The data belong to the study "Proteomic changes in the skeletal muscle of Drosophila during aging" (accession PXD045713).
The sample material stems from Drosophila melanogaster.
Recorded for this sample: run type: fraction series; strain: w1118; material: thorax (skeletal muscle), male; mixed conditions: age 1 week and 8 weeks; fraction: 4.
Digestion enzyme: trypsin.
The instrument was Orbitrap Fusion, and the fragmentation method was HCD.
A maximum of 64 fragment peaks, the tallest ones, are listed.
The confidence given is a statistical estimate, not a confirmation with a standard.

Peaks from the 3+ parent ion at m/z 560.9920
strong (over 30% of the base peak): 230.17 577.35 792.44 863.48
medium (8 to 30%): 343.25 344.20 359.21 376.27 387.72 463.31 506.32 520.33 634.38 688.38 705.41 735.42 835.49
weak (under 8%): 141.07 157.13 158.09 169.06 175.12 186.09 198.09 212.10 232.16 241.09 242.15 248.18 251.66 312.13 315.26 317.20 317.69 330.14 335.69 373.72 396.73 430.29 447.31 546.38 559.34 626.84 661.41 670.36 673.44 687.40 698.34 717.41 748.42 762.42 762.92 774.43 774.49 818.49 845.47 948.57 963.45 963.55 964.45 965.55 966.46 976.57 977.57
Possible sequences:
  [+229.1629]-IYAGTGAIQGGSK[+229.1629] - secure
Elemental formula: C69[13C]8H127N17[15N]2O22 | Explained intensity: 78% | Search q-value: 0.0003 | Organism: Drosophila melanogaster | Measured neutral mass: 1679.954 Da
Fragment annotation:
158.09 → internal-QG-CO
186.09 → internal-QG
230.17 → cleaved tag
232.16 → y2++
242.15 → internal-IQ
251.66 → y3-H2O++
315.26 → a1+
330.14 → internal-QGGS
343.25 → b1+
344.20 → y5-H2O++
376.27 → y1+
463.31 → y2+
506.32 → b2+
520.33 → y3+
559.34 → b3-H2O+
577.35 → b3+
634.38 → b4+
687.40 → y5-H2O+
688.38 → y5-NH3+
705.41 → y5+
717.41 → b5-H2O+
735.42 → b5+
774.43 → b6-H2O+
792.44 → b6+
818.49 → y6+
835.49 → a7+
845.47 → b7-H2O+
863.48 → b7+
948.57 → a8+
976.57 → b8+
977.57 → b8+ 13C